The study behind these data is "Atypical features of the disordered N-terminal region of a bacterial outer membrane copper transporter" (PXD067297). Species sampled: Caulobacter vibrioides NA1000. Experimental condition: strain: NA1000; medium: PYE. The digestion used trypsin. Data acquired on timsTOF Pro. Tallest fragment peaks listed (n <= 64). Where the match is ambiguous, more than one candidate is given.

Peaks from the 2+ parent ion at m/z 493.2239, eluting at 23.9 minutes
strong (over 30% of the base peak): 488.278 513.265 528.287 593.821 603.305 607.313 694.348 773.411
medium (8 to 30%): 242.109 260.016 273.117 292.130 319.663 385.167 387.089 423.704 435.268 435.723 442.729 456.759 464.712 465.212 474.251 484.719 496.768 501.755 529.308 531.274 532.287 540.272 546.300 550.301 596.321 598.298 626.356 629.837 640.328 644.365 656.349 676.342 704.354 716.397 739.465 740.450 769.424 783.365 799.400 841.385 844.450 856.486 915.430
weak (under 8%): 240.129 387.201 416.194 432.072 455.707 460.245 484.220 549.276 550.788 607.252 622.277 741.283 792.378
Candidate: GSM(+15.99)SGDLFR
Estimated confidence: very strong
Calculated monoisotopic mass: 984.4335 Da
Precursor mass error: -0.2 ppm
Source protein: TonB-dependent outer membrane receptor (CCNA_01155, A0A0H3C8S1)
Protein positions: 535-543
Neutral mass: 984.433 Da
Specificity: one end was not made by the enzyme
Explained peaks: 435.268 y(3), 455.707 y(8)-H2O++, 464.712 y(8)++, 484.220 precursor-H2O++, 484.719 precursor-NH3++, 532.287 y(4)-H2O, 550.301 y(4), 607.313 y(5), 676.342 y(6)-H2O, 694.348 y(6), 841.385 y(7)